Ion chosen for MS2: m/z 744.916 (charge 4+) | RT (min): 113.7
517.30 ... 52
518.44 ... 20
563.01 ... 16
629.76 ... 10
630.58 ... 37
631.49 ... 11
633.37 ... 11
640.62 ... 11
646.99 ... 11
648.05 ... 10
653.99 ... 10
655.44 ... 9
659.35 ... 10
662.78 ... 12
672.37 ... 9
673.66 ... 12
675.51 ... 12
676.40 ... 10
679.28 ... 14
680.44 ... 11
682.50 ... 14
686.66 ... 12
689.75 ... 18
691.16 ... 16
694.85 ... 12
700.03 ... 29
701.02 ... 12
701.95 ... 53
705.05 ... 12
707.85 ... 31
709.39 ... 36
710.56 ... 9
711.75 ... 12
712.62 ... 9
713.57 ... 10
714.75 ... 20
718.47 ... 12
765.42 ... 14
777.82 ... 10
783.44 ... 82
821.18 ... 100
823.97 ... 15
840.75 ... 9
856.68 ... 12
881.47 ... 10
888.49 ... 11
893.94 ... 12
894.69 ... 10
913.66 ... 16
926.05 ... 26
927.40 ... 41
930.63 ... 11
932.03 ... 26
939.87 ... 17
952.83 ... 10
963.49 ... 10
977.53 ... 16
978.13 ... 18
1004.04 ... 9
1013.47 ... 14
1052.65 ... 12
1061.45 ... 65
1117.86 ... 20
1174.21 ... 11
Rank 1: AIIANKDILATN[Deamidated]GVVHFVNELLIPDSAK - 0.70
Precursor neutral mass: 2975.635 Da
Peak identities:
517.30 ... 52 y5
518.44 ... 20 y5 13C
563.01 ... 16 b11^2
629.76 ... 10 ?
630.58 ... 37 y6
631.49 ... 11 y6 13C
633.37 ... 11 ?
640.62 ... 11 ?
646.99 ... 11 ?
648.05 ... 10 ?
653.99 ... 10 ?
655.44 ... 9 ?
659.35 ... 10 ?
662.78 ... 12 ?
672.37 ... 9 ?
673.66 ... 12 ?
675.51 ... 12 ?
676.40 ... 10 ?
679.28 ... 14 ?
680.44 ... 11 ?
682.50 ... 14 ?
686.66 ... 12 ?
689.75 ... 18 ?
691.16 ... 16 ?
694.85 ... 12 ?
700.03 ... 29 ?
701.02 ... 12 ?
701.95 ... 53 ?
705.05 ... 12 ?
707.85 ... 31 b20^3
709.39 ... 36 b7-NH3
710.56 ... 9 b7-NH3 13C
711.75 ... 12 ?
712.62 ... 9 ?
713.57 ... 10 ?
714.75 ... 20 ?
718.47 ... 12 ?
765.42 ... 14 ?
777.82 ... 10 ?
783.44 ... 82 b22^3
821.18 ... 100 b23^3
823.97 ... 15 ?
840.75 ... 9 ?
856.68 ... 12 y8
881.47 ... 10 ?
888.49 ... 11 ?
893.94 ... 12 ?
894.69 ... 10 ?
913.66 ... 16 ?
926.05 ... 26 ?
927.40 ... 41 y17^2
930.63 ... 11 ?
932.03 ... 26 ?
939.87 ... 17 b18^2
952.83 ... 10 ?
963.49 ... 10 ?
977.53 ... 16 y18^2
978.13 ... 18 ?
1004.04 ... 9 ?
1013.47 ... 14 ?
1052.65 ... 12 ?
1061.45 ... 65 b20^2
1117.86 ... 20 ?
1174.21 ... 11 b22^2

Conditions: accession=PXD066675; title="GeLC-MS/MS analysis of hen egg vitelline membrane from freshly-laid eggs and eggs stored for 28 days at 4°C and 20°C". The sample was prepared from Gallus gallus. The study asks how the proteome of the hen egg vitelline membrane changes during 28 days of egg storage at 4 °C and at 20 °C. Membranes from freshly laid eggs and from stored eggs were pooled (six pools of four eggs per condition) and analysed by label-free GeLC-MS/MS in technical triplicate. Conditions of this sample: strain: Lohmann Tradition laying hens; material: egg vitelline membrane; time: 0 days (freshly laid); treatment: none (freshly laid). Digest: trypsin. Acquired on LTQ Orbitrap Velos. Fragment tolerance: 0.5 m/z.